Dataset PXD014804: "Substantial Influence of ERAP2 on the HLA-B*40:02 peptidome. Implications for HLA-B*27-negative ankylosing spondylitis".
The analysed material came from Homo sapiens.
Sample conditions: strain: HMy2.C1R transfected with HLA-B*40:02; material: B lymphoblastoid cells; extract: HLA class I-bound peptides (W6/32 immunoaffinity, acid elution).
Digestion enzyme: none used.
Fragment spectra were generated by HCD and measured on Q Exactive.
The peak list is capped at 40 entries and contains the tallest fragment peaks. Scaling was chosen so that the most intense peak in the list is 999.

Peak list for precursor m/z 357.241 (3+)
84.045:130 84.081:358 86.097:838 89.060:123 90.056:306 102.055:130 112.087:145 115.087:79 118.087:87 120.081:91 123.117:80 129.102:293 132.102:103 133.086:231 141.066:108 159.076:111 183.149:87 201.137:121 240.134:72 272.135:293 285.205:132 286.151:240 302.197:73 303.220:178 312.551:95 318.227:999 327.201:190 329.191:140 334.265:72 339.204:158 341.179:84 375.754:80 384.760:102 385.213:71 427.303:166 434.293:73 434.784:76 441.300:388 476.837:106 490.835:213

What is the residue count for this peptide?
A total of 9 residues.

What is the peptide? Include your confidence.
* RELKKLLVA [95%]

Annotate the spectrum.
84.045 (E-18 immonium); 84.081 (K-17 immonium); 86.097 (L/I immonium); 90.056 (y1); 102.055 (E immonium); 112.087 (R-17 immonium); 286.151 (b2); 375.754 (b6-18(2+)); 384.760 (b6(2+)); 441.300 (b7(2+)); 490.835 (b8(2+))

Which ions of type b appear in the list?
b2, b6, b7 and b8.

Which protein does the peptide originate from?
Golgin-45 (BLZF1, Q9H2G9), residues 159 to 167.

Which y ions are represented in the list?
y1.

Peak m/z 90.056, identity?
m/z 90.056 corresponds to y1, i.e. the last residue (A), charge 1+.